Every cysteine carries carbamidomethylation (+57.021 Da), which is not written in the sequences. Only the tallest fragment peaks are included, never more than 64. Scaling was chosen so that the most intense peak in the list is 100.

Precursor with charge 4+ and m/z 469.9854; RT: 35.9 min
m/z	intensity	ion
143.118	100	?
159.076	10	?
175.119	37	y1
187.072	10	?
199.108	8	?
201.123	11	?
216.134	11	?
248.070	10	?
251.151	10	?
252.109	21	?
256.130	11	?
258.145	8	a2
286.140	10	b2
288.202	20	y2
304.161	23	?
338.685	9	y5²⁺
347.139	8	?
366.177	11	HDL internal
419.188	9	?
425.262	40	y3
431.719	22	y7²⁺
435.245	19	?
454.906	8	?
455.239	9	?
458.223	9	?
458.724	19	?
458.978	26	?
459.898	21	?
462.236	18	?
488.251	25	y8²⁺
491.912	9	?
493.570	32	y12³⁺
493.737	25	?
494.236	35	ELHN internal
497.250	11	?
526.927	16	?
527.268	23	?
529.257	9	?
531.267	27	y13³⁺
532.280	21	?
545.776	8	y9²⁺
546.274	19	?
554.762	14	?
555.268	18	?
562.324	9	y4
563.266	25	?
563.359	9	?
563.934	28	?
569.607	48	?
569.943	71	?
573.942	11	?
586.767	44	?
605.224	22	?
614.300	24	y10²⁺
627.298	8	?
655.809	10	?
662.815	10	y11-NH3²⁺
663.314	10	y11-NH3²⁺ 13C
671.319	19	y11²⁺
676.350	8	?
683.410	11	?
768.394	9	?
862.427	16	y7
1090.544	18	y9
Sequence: (carb)-IELHNHDLGENHHLR [0.99]
Chemical formula: C79H121N29O25
Calculated mass: 1875.9088 Da
Intensity explained: 32%
Bond coverage: 12 of 14
Protein's organism: Homo sapiens
Measured neutral mass: 1875.912 Da
Residues whose order the peaks leave open: I1-E2, G9-E10

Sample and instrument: Sample from Homo sapiens. Sample details: strain: NB4; material: cells; medium: RPMI-1640; method: label-free nanoLC-MS/MS, Q Exactive, Top10 HCD. The fragmentation method was HCD.